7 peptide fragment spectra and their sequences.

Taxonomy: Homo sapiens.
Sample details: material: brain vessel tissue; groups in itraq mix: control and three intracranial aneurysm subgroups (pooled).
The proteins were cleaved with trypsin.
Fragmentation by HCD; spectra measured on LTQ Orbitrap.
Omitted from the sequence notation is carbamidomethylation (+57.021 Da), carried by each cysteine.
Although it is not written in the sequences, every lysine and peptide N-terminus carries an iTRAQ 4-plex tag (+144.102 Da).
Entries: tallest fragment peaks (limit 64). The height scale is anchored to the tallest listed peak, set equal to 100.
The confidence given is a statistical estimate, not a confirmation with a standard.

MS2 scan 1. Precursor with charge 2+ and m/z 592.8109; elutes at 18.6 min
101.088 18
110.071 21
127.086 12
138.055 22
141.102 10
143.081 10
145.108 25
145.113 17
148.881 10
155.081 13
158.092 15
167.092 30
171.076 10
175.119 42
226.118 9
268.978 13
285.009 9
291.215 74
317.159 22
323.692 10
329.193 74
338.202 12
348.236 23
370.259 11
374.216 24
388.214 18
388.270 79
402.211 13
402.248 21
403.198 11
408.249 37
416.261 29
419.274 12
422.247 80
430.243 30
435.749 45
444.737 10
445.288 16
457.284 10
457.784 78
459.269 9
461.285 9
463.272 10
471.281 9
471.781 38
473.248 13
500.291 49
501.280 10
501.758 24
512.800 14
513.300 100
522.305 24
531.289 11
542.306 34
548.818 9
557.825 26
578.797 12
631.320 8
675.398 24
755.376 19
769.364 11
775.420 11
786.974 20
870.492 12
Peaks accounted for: 175.119 (y1 +R); 416.261 (y3 +LQ); 531.289 (y4 +D); 755.376 (y6 +SH); 430.243 (b3 +LGD); 769.364 (b6 +SHD); 158.092 (y1-NH3); 402.248 (a3); 110.071 (imm H); 145.108 (intact tag)
Candidates, best first:
1. LGDSHDLQR (90%)
Chemical formula: C46[13C]3H81N16[15N]O17
Source protein: Spectrin alpha chain, non-erythrocytic 1 (SPTAN1, Q13813)
Species: Homo sapiens
Residues whose order the peaks leave open: L1-D3, S4-H5, L7-Q8

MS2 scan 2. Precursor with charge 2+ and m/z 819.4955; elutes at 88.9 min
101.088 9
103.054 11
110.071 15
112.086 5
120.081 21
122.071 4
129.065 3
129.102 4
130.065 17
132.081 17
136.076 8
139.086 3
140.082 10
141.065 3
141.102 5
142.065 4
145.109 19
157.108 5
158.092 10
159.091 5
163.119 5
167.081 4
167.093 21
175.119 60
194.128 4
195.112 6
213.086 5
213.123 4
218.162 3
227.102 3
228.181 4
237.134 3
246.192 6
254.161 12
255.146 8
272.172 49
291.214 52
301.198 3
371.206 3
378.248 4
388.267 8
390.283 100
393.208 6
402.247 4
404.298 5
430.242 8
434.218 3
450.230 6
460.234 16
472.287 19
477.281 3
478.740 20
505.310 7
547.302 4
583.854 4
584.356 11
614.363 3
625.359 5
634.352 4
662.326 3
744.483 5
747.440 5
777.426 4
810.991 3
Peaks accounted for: 291.214 (y1 +K); 390.283 (y2 +V); 505.310 (y3 +D); 634.352 (y4 +E); 747.440 (y5 +L); 583.854 (y7 2+ +KF); 472.287 (b3 +LVD); 744.483 (b4 +K); 120.081 (imm F); 145.109 (intact tag)
Candidates, best first:
1. LVDKFLEDVK (99%)
Chemical formula: C68[13C]9H128N15[15N]3O20
Source protein: Alpha-1-antitrypsin (SERPINA1, P01009)
Species: Homo sapiens
Residues whose order the peaks leave open: L1-D3

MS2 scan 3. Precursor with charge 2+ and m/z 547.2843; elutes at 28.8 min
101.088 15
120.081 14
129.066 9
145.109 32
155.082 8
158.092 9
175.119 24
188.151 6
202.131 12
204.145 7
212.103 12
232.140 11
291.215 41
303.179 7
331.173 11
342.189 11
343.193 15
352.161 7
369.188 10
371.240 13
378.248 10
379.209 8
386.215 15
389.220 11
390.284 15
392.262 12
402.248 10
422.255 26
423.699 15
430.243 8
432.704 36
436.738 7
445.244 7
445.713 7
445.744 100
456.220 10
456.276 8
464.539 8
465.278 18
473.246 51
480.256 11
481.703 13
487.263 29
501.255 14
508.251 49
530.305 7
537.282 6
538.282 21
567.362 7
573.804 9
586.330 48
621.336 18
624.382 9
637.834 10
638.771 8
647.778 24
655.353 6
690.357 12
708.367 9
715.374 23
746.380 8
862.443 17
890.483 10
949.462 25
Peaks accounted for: 175.119 (y1 +R); 386.215 (y3 +PN); 473.246 (y4 +S); 586.330 (y5 +I); 715.374 (y6 +E); 862.443 (y7 +F); 232.140 (b1 +S); 379.209 (b2 +F); 508.251 (b3 +E); 621.336 (b4 +I); 708.367 (b5 +S); 158.092 (y1-NH3); 369.188 (y3-NH3); 456.220 (y4-NH3); 690.357 (b5-H2O); 204.145 (a1); 480.256 (a3); 538.282 (parent-H2O 2+); 120.081 (imm F); 145.109 (intact tag)
Candidates, best first:
1. SFEISPNR (90%)
Chemical formula: C45[13C]3H76N13[15N]O15
Source protein: Collagen alpha-1(XII) chain (COL12A1, Q99715)
Species: Homo sapiens
Residues whose order the peaks leave open: P6-N7

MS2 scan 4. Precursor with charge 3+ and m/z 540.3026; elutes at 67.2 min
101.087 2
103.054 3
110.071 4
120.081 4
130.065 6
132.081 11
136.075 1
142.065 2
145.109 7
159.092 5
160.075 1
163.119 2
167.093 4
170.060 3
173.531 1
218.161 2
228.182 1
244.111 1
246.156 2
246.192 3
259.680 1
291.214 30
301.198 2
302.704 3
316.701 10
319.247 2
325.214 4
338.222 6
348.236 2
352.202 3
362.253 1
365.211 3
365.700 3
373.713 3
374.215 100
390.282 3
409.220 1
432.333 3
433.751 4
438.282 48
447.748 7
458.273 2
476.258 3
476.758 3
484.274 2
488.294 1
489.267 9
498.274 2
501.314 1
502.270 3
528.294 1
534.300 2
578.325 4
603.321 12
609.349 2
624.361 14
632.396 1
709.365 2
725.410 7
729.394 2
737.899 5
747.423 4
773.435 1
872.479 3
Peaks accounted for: 291.214 (y1 +K); 438.282 (y2 +F); 624.361 (y3 +W); 725.410 (y4 +T); 872.479 (y5 +F); 246.156 (b1 +T); 259.680 (b2 2+ +K); 632.396 (b3 +N); 316.701 (b3 2+); 747.423 (b4 +D); 374.215 (b4 2+); 447.748 (b5 2+ +F); 498.274 (b6 2+ +T); 365.211 (b4-H2O 2+); 365.700 (b4-NH3 2+); 489.267 (b6-H2O 2+); 218.161 (a1); 534.300 (parent-H2O 3+); 502.270 (int. KND); 120.081 (imm F); 159.092 (imm W); 145.109 (intact tag)
Candidates, best first:
1. TKNDFTWFK (99%)
Chemical formula: C69[13C]9H115N16[15N]3O18
Source protein: Complement factor H (CFH, P08603)
Species: Homo sapiens
Residues whose order the peaks leave open: none

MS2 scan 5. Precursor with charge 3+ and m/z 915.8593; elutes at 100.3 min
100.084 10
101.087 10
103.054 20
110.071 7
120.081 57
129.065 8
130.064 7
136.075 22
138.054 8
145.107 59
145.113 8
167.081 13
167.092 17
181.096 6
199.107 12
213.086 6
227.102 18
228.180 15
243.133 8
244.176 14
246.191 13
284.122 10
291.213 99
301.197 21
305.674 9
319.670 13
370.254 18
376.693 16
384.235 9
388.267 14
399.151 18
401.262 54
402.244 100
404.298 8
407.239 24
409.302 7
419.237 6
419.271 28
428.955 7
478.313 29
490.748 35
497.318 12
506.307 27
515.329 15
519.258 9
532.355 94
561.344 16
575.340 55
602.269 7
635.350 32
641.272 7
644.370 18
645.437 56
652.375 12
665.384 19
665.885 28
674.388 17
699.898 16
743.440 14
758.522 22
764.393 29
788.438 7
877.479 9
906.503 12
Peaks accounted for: 291.213 (y1 +K); 419.271 (y2 +Q); 532.355 (y3 +L); 645.437 (y4 +L); 758.522 (y5 +I); 699.898 (y11 2+); 244.176 (b1 +V); 407.239 (b2 +Y); 506.307 (b3 +V); 635.350 (b4 +E); 764.393 (b5 +E); 877.479 (b6 +L); 575.340 (b7 2+ +K); 674.388 (b9 2+ +PT); 401.262 (y2-H2O); 402.244 (y2-NH3); 515.329 (y3-NH3); 665.384 (b9-H2O 2+); 478.313 (a3); 181.096 (int. PT-H2O); 199.107 (int. PT); 227.102 (int. PE); 243.133 (int. EL); 284.122 (int. PEG); 370.254 (int. KP); 399.151 (int. PEGD); 641.272 (int. PEGDLE); 644.370 (int. EELK); 136.075 (imm Y); 665.885 (b9-H2O 2+ 13C)
Candidates, best first:
1. VYVEELKPTPEGDLEILLQK (99%)
Chemical formula: C118[13C]9H209N26[15N]3O37
Source protein: Beta-lactoglobulin (LGB, P02754)
Species: Bos taurus
Residues whose order the peaks leave open: P8-T9, P10-E15

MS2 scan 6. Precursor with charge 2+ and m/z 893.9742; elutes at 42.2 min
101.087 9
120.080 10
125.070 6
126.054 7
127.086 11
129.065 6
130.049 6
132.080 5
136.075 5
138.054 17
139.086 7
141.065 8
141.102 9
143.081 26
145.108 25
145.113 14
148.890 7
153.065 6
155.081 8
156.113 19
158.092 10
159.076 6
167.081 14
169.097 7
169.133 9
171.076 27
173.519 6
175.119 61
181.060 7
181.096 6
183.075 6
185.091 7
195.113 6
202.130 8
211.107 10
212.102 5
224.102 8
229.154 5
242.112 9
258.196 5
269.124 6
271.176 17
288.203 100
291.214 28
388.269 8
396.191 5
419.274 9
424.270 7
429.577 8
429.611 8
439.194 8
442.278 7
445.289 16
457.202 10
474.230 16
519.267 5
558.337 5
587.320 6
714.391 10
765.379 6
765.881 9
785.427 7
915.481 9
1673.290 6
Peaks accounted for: 175.119 (y1 +R); 288.203 (y2 +I); 915.481 (y9); 765.379 (y17 2+); 258.196 (b1 +L); 442.278 (b3 +PS); 714.391 (b7); 785.427 (b8 +A); 158.092 (y1-NH3); 271.176 (y2-NH3); 424.270 (b3-H2O); 224.102 (int. PSG-H2O); 242.112 (int. PSG); 457.202 (int. PSGSGA); 145.108 (intact tag); 765.881 (y17 2+ 13C)
Candidates, best first:
1. LPSGSGAASPTGSAVDIR (90%)
Chemical formula: C72[13C]3H127N22[15N]O27
Source protein: Neuroblast differentiation-associated protein AHNAK (AHNAK, Q09666)
Species: Homo sapiens
Residues whose order the peaks leave open: P2-S3, G4-A7, P10-D16

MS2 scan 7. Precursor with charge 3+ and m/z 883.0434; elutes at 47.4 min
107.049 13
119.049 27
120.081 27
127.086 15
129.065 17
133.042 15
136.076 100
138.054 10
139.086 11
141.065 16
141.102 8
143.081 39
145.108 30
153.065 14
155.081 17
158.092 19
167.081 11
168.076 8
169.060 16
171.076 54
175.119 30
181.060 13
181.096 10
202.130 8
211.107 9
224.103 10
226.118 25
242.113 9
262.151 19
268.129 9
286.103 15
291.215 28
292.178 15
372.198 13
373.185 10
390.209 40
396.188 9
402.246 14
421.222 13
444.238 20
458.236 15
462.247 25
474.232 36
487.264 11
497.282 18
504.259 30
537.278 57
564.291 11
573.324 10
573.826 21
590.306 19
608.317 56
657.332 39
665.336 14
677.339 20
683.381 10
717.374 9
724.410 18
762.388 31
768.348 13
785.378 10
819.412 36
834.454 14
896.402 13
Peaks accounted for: 175.119 (y1 +R); 262.151 (y2 +S); 390.209 (y3 +Q); 537.278 (y4 +F); 665.336 (y5 +Q); 762.388 (y6 +P); 819.412 (y7 +G); 292.178 (b1 +F); 608.317 (b4 +STQ); 768.348 (b5 +C); 896.402 (b6 +Q); 158.092 (y1-NH3); 372.198 (y3-H2O); 373.185 (y3-NH3); 462.247 (b3-H2O); 590.306 (b4-H2O); 127.086 (int. GP-CO); 155.081 (int. GP); 226.118 (int. PQ); 120.081 (imm F); 133.042 (imm C(cam)); 136.076 (imm Y); 145.108 (intact tag)
Candidates, best first:
1. FSTQCQYQGSYSSCGPQFQSR (99%)
Chemical formula: C109[13C]3H163N32[15N]O38S2
Source protein: Keratinocyte proline-rich protein (KPRP, Q5T749)
Species: Homo sapiens
Residues whose order the peaks leave open: S2-Q4, Y7-C14